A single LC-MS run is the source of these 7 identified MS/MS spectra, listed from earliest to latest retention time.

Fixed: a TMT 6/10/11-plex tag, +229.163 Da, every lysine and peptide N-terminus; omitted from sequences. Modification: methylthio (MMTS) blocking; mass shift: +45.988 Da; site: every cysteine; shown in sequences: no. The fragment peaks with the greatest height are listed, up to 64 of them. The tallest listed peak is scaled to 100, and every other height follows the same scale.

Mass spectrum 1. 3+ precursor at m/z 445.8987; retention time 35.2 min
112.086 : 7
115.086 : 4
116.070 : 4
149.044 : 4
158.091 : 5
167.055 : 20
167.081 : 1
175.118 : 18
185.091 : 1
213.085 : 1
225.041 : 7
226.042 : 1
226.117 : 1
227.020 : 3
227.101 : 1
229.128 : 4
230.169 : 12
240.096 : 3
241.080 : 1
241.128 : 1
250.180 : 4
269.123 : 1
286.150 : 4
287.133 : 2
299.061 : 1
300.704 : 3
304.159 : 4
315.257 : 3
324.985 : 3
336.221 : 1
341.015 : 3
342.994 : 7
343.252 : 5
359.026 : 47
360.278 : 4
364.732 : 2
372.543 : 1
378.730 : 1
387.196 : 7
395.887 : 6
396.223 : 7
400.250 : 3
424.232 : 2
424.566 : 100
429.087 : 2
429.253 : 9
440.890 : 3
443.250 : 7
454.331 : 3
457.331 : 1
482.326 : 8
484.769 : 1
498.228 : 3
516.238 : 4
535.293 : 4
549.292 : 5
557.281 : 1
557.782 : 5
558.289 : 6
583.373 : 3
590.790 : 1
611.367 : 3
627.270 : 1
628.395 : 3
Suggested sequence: LREQEM[+15.9949]ER, 0.99
Mods: oxidation on M6; Order not shown by the fragments: none
Peak assignments:
112.086: imm R-NH3
158.091: y1-NH3
175.118: y1
230.169: cleaved tag
250.180: b2^2
286.150: y2-H2O
287.133: y2-NH3
304.159: y2
315.257: a1
343.252: b1
378.730: b4^2
387.196: y3-CH4SO
424.566: parent-CH4SO^3
443.250: b5^2
482.326: b2-NH3
516.238: y4-CH4SO
611.367: b3-NH3
628.395: b3

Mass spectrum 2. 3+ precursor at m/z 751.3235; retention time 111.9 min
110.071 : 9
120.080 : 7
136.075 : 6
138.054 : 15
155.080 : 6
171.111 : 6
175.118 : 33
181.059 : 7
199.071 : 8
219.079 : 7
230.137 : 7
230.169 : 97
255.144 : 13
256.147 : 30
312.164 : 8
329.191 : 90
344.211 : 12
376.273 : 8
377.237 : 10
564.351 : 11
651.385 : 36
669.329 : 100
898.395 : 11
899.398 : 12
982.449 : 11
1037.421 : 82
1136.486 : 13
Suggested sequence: FEEDDGDVAM[+15.9949]NDPQDGPR, 0.90
Mods: oxidation on M10; Order not shown by the fragments: E2-D7, A9-M10, N11-D12, P13-D15, G16-P17
Peak assignments:
120.080: imm F
155.080: int(GP)
171.111: int(VA)
175.118: y1
219.079: int(AM[+15.9949])
230.169: cleaved tag
255.144: y2-NH3
312.164: y3-NH3
329.191: y3
377.237: b1
669.329: y6
898.395: y8
899.398: y8 13C
1037.421: b7
1136.486: b8

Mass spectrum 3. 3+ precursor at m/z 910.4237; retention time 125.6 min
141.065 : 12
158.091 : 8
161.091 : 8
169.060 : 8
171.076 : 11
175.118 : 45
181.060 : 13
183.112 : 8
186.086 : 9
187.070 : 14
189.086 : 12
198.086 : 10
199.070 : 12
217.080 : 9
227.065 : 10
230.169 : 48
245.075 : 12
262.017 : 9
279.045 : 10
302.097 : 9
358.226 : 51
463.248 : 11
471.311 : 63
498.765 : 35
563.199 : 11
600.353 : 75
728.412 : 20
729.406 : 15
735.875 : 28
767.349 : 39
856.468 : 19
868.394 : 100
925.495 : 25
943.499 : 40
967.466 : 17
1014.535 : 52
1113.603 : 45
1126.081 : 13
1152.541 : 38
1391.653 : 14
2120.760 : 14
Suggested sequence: QLEQQSAVCEGEGQVTSTSESTR, 0.99
Mods: only the fixed ones; Order not shown by the fragments: C9-E10, G11-E12, G13-Q14, S17-T22
Peak assignments:
158.091: y1-NH3
161.091: int(TS-CO)
169.060: int(EG-H2O)
171.076: int(TS-H2O)
175.118: y1
186.086: int(GQ)
187.070: int(EG)
189.086: int(TS)
199.070: int(SE-H2O)
217.080: int(SE)
230.169: cleaved tag
279.045: int(CE)
358.226: b1
471.311: b2
600.353: b3
728.412: b4
767.349: y7
856.468: b5
868.394: y8
925.495: b6-H2O
943.499: b6
967.466: y9
1014.535: b7
1113.603: b8
1152.541: y11
1391.653: b10

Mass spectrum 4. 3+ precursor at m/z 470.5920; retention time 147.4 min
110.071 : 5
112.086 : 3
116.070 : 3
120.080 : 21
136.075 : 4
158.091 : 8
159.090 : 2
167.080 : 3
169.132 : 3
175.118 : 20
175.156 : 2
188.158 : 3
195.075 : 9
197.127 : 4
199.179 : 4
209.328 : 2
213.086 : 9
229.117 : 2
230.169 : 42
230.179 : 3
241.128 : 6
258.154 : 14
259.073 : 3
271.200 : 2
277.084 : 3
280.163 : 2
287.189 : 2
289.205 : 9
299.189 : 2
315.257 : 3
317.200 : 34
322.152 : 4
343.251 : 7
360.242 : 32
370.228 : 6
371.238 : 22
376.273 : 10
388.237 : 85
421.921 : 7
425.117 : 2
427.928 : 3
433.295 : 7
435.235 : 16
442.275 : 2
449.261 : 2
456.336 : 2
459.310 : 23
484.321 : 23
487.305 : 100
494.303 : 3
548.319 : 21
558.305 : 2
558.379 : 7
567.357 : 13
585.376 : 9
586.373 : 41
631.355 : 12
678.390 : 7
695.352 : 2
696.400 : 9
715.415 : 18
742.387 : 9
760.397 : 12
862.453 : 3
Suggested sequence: SAVVEM[+15.9949]LIM[+15.9949]R, 0.99
Mods: oxidation on M6 and oxidation on M9; Order not shown by the fragments: none
Peak assignments:
112.086: imm R-NH3
158.091: y1-NH3
175.118: y1
229.117: int(VE)
230.169: cleaved tag
258.154: y2-CH4SO
259.073: int(EM[+15.9949]-H2O)
277.084: int(EM[+15.9949])
289.205: a1
317.200: b1
322.152: y2
360.242: a2
370.228: b2-H2O
371.238: y3-CH4SO
388.237: b2
435.235: y3
449.261: parent-CH4SO^3
459.310: a3
484.321: y4-CH4SO
487.305: b3
548.319: y4
558.379: a4
586.373: b4
631.355: y5-CH4SO
695.352: y5
715.415: b5
760.397: y6-CH4SO
862.453: b6

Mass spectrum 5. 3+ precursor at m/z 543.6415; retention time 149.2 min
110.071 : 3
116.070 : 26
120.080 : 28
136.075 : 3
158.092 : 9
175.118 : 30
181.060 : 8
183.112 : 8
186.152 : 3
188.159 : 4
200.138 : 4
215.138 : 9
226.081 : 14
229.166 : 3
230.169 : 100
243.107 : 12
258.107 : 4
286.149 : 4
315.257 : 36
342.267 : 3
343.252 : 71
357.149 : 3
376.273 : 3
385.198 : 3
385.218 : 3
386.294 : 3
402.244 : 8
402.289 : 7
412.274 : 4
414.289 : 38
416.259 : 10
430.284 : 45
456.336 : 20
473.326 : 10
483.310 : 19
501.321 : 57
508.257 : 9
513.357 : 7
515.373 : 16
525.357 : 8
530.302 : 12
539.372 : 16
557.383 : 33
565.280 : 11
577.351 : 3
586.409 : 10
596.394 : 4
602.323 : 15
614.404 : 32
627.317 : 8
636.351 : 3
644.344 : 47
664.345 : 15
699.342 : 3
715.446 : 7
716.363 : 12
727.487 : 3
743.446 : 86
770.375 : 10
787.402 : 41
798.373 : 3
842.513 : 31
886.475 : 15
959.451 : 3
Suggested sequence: LLTIGDANGEIQR, 0.99
Mods: only the fixed ones; Order not shown by the fragments: G9-E10, I11-Q12
Peak assignments:
158.092: y1-NH3
175.118: y1
230.169: cleaved tag
243.107: int(ANG)
286.149: y2-NH3
315.257: a1
343.252: b1
385.198: y7-H2O^2
416.259: y3
456.336: b2
539.372: b3-H2O
557.383: b3
602.323: y5
699.342: y6-NH3
716.363: y6
727.487: b5
770.375: y7-NH3
787.402: y7
842.513: b6
959.451: y9

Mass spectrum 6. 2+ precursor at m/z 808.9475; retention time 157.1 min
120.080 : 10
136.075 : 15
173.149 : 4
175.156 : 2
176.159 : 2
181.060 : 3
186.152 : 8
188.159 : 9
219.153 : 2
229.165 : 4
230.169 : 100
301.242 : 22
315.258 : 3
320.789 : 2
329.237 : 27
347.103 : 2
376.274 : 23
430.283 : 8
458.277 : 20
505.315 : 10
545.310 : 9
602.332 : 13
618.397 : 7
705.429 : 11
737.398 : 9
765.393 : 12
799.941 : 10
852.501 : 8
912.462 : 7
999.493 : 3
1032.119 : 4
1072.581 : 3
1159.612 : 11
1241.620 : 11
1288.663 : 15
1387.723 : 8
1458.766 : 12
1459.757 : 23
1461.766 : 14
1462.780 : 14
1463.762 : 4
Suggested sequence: VESGYFSLEK, 0.99
Mods: only the fixed ones; Order not shown by the fragments: none
Peak assignments:
120.080: imm F
136.075: imm Y
230.169: cleaved tag
301.242: a1
329.237: b1
376.274: y1
430.283: a2
458.277: b2
505.315: y2
545.310: b3
602.332: b4
618.397: y3
705.429: y4
737.398: a5
765.393: b5
799.941: parent-H2O^2
852.501: y5
912.462: b6
999.493: b7
1072.581: y7
1159.612: y8
1241.620: b9
1288.663: y9

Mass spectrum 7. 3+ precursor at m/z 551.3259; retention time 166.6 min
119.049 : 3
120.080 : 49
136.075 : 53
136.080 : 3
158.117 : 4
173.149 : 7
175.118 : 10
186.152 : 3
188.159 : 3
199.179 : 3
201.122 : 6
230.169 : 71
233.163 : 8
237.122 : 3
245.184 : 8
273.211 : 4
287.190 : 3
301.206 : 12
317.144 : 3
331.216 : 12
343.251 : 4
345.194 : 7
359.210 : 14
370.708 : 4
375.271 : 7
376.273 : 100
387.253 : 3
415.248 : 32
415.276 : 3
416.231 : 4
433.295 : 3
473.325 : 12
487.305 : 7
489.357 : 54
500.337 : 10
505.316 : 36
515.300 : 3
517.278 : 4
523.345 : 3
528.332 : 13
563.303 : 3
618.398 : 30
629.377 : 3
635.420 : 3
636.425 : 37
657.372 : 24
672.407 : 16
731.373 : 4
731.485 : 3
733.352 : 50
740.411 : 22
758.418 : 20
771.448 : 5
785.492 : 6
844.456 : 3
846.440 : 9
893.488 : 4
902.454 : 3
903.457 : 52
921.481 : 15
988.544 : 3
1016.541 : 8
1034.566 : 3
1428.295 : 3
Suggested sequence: ETGTDLGIFIK, 0.98
Mods: only the fixed ones; Order not shown by the fragments: T2-G3, T4-D5
Peak assignments:
120.080: imm F
230.169: cleaved tag
245.184: y2^2
331.216: a1
359.210: b1
376.273: y1
489.357: y2
517.278: b3
636.425: y3
733.352: b5
846.440: b6
903.457: b7
988.544: a8
1016.541: b8

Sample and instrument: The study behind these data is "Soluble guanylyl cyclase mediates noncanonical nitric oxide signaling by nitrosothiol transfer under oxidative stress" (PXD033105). Species listed for the study: Mus musculus and Rattus norvegicus. The digest was prepared with trypsin. Measured on Q Exactive HF.